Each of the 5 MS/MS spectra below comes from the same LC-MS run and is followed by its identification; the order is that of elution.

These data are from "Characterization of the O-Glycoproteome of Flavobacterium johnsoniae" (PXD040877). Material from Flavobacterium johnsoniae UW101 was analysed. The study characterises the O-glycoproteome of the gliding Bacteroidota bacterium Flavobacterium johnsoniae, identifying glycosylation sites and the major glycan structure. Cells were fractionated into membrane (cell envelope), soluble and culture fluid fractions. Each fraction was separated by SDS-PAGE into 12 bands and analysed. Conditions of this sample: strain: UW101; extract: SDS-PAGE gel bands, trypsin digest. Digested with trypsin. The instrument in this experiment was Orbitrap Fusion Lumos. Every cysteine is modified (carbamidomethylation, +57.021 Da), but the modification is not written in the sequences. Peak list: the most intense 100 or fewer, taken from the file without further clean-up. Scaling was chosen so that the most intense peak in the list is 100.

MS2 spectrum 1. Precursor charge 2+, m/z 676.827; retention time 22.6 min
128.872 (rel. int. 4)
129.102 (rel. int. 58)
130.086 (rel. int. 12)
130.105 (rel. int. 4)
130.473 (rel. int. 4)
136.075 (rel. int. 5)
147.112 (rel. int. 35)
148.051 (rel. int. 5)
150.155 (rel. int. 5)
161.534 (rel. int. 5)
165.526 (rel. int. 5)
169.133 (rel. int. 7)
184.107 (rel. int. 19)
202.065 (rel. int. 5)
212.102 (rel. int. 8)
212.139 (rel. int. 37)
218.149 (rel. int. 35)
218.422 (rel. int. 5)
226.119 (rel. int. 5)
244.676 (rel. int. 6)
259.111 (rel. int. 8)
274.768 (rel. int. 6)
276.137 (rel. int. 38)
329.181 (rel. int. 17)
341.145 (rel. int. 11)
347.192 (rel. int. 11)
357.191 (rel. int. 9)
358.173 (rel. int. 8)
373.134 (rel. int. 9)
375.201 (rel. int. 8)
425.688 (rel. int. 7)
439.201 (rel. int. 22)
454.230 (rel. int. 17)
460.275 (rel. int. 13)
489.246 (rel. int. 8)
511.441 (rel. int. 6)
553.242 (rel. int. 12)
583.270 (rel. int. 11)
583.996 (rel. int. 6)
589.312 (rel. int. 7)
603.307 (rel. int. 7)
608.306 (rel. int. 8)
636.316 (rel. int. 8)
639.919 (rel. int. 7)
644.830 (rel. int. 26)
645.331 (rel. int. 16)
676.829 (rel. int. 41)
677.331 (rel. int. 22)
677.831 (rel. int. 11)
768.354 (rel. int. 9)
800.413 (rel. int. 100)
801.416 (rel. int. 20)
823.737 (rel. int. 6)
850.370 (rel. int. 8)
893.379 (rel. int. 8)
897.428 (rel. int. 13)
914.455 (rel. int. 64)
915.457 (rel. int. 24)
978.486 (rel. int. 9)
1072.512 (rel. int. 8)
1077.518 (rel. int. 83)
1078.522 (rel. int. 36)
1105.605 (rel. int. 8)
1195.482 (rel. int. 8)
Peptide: M[+15.9949]KYNPNEIEAK
Certainty: 0.99
Alternatives: none found
Modifications: oxidation on M1; Molecular formula: C58H93N15O20S; Matched intensity: 82%; Protein: Leucine--tRNA ligase (leuS, A5FMG2); Organism: Flavobacterium johnsoniae
Ions assigned:
800.413  y7
1077.518  y9
914.455  y8
129.102  y1-H2O
676.829  p++
276.137  b2
212.139  b2-CH4SO
1078.522  y9 isotope
147.112  y1
218.149  y2
644.830  p-CH4SO++
915.457  y8 isotope
439.201  b3
677.331  p++ isotope
801.416  y7 isotope
184.107  internal NP-CO
329.181  y3-H2O
454.230  internal PNEI
645.331  p-CH4SO++ isotope
460.275  y4
897.428  y8-NH3
130.086  y1-NH3
553.242  b4
347.192  y3
583.270  internal PNEIE
677.831  p++ 2nd isotope
341.145  internal PNE
489.246  b4-CH4SO
893.379  b7
212.102  internal NP
375.201  b3-CH4SO
259.111  b2-NH3
603.307  y10++
589.312  y5
136.075  Y immonium
130.105  y1-H2O isotope

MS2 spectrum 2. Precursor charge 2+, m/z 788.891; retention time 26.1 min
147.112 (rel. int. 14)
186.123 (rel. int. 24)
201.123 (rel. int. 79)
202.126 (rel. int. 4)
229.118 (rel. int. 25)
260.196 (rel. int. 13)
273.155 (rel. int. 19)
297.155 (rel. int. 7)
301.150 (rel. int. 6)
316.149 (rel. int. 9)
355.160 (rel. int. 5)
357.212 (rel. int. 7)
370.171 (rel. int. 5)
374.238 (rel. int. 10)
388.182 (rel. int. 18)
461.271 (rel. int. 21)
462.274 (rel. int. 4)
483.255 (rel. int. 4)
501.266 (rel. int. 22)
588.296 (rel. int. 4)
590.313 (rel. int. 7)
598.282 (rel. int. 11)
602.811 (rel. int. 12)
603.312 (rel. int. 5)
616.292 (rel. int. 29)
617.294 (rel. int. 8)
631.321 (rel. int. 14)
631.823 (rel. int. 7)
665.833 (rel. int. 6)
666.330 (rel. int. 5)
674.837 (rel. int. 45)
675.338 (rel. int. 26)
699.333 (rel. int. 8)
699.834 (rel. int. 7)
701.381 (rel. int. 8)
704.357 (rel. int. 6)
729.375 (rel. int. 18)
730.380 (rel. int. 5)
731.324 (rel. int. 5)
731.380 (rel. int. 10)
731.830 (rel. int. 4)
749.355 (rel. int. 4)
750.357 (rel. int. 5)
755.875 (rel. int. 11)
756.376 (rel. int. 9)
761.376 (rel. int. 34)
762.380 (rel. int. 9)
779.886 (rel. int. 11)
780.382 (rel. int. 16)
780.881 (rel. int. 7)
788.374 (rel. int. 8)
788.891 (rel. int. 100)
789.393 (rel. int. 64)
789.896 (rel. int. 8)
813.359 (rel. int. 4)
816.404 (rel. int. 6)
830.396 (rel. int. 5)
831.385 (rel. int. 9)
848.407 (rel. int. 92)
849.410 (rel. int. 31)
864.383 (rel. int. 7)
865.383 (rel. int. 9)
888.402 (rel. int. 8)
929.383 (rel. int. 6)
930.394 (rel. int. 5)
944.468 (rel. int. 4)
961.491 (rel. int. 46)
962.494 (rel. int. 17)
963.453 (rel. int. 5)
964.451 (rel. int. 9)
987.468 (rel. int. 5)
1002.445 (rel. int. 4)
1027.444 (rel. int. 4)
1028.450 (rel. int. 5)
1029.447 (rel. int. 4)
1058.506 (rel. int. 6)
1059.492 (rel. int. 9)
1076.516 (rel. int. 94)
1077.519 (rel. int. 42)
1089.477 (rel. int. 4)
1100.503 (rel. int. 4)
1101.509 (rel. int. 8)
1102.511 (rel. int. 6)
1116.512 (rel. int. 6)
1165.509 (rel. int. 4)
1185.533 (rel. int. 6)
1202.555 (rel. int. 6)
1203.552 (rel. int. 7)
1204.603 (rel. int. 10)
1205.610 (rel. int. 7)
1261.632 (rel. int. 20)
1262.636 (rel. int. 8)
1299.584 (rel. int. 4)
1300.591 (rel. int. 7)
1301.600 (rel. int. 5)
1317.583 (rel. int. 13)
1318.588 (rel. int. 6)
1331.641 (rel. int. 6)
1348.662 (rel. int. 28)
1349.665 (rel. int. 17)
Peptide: DISGKDISGNESNLK
Certainty: 0.99
Alternatives: none found
Modifications: none; Molecular formula: C64H109N19O27; Matched intensity: 87%; Protein: Polysaccharide export protein (Fjoh_0353, A5FN31); Organism: Flavobacterium johnsoniae
Ions assigned:
788.891  p++
1076.516  y10
848.407  y8
201.123  a2
789.393  p++ isotope
961.491  y9
674.837  y13++
1077.519  y10 isotope
761.376  y7
849.410  y8 isotope
616.292  b6
1348.662  y13
675.338  y13++ isotope
229.118  b2
186.123  internal GK
501.266  b5
461.271  y4
1261.632  y12
273.155  internal SGK
388.182  internal SGKD
729.375  b7
1349.665  y13 isotope
962.494  y9 isotope
780.382  p-NH3++
147.112  y1
631.321  y12++
1317.583  b13
260.196  y2
602.811  y11++
779.886  p-H2O++
598.282  b6-H2O
374.238  y3
1204.603  y11
731.380  y14++
831.385  y8-NH3
1059.492  y10-NH3
762.380  y7 isotope
316.149  b3
617.294  b6 isotope
701.381  a7
1262.636  y12 isotope
789.896  p++ 2nd isotope
590.313  y5
780.881  p-NH3++ isotope
1203.552  b12
357.212  y3-NH3
1205.610  y11 isotope
631.823  y12++ isotope
1058.506  y10-H2O
1116.512  b11
704.357  y6
1331.641  y13-NH3
301.150  internal GKD
665.833  y13-H2O++
1185.533  b12-H2O
816.404  b8
1318.588  b13 isotope
355.160  b4-H2O
830.396  y8-H2O
666.330  y13-H2O++ isotope
987.468  b10
603.312  y11++ isotope
730.380  b7 isotope
588.296  a6
202.126  a2 isotope
483.255  b5-H2O
462.274  y4 isotope
1299.584  b13-H2O
944.468  y9-NH3

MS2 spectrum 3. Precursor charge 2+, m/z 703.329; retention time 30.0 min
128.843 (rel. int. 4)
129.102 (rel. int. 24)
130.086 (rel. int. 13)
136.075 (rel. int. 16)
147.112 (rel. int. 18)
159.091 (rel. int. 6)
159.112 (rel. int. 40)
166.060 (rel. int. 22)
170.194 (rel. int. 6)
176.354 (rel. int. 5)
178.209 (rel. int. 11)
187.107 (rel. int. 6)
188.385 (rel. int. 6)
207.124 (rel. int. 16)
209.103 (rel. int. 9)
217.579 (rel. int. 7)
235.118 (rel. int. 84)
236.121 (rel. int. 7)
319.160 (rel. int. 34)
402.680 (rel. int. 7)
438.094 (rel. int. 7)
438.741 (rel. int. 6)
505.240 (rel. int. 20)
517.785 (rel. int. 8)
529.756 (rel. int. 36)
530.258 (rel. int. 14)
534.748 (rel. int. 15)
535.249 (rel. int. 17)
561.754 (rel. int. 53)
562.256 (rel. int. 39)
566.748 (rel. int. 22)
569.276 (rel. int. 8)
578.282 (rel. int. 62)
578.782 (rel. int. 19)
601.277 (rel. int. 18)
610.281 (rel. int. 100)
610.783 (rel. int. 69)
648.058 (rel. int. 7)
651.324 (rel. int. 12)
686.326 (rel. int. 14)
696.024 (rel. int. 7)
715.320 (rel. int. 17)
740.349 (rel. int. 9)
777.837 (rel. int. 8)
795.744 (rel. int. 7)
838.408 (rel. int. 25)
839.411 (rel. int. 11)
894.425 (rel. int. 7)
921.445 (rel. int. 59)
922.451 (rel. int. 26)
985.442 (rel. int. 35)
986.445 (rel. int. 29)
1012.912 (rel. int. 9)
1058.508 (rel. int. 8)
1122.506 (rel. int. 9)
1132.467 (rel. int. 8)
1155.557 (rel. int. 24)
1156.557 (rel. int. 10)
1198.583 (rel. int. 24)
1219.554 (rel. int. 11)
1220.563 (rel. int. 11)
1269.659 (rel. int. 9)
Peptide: SVPHM[+15.9949]SFVWGDK
Certainty: 0.99
Alternatives: none found
Modifications: oxidation on M5; Molecular formula: C64H92N16O18S; Matched intensity: 69%; Protein: Probable malate:quinone oxidoreductase (mqo, A5FGX2); Organism: Flavobacterium johnsoniae
Ions assigned:
610.281  y10++
610.783  y10++ isotope
578.282  y10-CH4SO++
921.445  y8-CH4SO
561.754  y9++
159.112  a2
562.256  y9++ isotope
529.756  y9-CH4SO++
985.442  y8
319.160  y3
986.445  y8 isotope
922.451  y8-CH4SO isotope
838.408  y7
1155.557  y10-CH4SO
129.102  y1-H2O
505.240  y4
578.782  y10-CH4SO++ isotope
147.112  y1
601.277  y10-H2O++
715.320  internal PHM[+15.9949]SFV
535.249  b9-H2O++
530.258  y9-CH4SO++ isotope
130.086  y1-NH3
1220.563  y10 isotope
1219.554  y10
839.411  y7 isotope
1156.557  y10-CH4SO isotope
1122.506  y9
1058.508  y9-CH4SO
159.091  W immonium
187.107  b2

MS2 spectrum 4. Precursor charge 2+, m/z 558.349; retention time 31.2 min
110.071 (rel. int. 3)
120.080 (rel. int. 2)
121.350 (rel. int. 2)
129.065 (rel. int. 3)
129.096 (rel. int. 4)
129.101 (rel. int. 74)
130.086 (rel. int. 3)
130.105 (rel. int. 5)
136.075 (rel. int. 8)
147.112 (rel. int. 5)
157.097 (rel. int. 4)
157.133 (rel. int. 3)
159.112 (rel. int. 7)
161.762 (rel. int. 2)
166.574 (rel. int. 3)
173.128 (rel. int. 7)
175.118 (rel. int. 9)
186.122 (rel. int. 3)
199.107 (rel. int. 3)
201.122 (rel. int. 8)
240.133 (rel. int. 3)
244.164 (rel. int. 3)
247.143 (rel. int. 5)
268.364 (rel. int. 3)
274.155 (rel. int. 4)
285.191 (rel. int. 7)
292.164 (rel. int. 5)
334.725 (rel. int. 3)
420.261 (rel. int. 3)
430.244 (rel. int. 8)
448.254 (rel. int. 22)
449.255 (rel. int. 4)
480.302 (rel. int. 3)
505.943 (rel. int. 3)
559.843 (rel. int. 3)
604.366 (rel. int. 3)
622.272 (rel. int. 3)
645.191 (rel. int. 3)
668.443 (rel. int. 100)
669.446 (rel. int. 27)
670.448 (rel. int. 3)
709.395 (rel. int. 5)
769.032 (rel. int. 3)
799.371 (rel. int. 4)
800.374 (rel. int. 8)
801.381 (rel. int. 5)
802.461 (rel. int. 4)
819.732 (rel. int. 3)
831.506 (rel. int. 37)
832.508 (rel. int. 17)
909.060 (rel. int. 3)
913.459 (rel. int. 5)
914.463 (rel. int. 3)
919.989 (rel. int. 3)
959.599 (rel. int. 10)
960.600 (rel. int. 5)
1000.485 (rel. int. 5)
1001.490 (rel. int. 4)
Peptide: GVKYPAVLIR
Certainty: 0.90
Alternatives: none found
Modifications: none; Molecular formula: C53H90N14O12; Matched intensity: 71%; Protein: prolyl oligopeptidase (Fjoh_5032, A5F9U0); Organism: Flavobacterium johnsoniae
Ions assigned:
668.443  y6
129.101  a2
831.506  y7
669.446  y6 isotope
448.254  b4
832.508  y7 isotope
959.599  y8
175.118  y1
136.075  Y immonium
430.244  b4-H2O
285.191  b3
960.600  y8 isotope
130.105  a2 isotope
292.164  internal KY
449.255  b4 isotope
157.097  b2
480.302  y8++
334.725  y6++
670.448  y6 2nd isotope
420.261  a4

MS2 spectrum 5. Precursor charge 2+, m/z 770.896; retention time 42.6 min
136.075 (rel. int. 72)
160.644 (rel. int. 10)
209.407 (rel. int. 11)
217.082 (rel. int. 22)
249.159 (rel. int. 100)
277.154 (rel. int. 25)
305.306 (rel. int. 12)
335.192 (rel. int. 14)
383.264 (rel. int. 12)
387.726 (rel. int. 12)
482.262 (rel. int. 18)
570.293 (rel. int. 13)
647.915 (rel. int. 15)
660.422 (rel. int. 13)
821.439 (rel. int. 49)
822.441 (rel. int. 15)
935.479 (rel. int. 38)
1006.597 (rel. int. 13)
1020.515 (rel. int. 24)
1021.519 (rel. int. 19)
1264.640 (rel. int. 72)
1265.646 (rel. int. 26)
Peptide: YISEINPELFTSK
Certainty: 0.90
Alternatives: none found
Modifications: none; Molecular formula: C71H109N15O23; Matched intensity: 75%; Protein: Spermine synthase (Fjoh_2801, A5FG42); Organism: Flavobacterium johnsoniae
Ions assigned:
249.159  a2
1264.640  y11
136.075  Y immonium
821.439  y7
935.479  y8
1265.646  y11 isotope
277.154  b2
217.082  internal SE
482.262  y4
822.441  y7 isotope
335.192  y3